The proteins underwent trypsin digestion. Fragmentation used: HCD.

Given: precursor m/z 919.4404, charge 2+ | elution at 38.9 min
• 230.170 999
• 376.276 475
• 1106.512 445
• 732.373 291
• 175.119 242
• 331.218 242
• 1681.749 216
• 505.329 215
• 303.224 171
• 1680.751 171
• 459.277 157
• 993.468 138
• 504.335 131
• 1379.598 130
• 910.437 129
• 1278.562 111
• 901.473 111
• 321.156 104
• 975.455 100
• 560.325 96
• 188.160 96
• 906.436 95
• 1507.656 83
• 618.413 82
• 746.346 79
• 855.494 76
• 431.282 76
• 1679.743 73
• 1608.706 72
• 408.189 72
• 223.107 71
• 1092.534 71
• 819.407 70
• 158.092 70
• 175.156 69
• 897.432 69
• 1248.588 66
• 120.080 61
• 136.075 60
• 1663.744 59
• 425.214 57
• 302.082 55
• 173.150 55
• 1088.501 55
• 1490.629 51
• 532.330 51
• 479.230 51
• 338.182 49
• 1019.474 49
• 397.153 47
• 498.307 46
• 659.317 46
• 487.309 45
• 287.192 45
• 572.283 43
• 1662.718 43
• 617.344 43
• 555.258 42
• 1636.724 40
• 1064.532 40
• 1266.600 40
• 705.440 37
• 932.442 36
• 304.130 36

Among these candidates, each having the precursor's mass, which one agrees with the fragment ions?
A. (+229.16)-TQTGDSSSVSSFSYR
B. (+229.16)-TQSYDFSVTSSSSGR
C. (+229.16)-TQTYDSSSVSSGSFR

Answer: A
Counting the matched b and y ions gives 22 for A, 6 for B and 8 for C.

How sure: confident, 99%
Annotated peaks:
y1 175.119
y2 338.182
y3 425.214
y4 572.283
y5 659.317
y6 746.346
y8 932.442
y9 1019.474
y10 1106.512
y12 1278.562
y13 1379.598
y14 1507.656
b1 331.218
b2 459.277
b3 560.325
b4 617.344
b5 732.373
b6 819.407
b7 906.436
b8 993.468
b9 1092.534
b11 1266.600
y1-NH3 158.092
y2-NH3 321.156
y3-NH3 408.189
y4-NH3 555.258
y10-H2O 1088.501
y14-NH3 1490.629
b8-H2O 975.455
b11-H2O 1248.588
a1 303.224
a2 431.282
a3 532.330
prec-H2O++ 910.437
Imm-F 120.080
Imm-Y 136.075
cleaved tag 230.170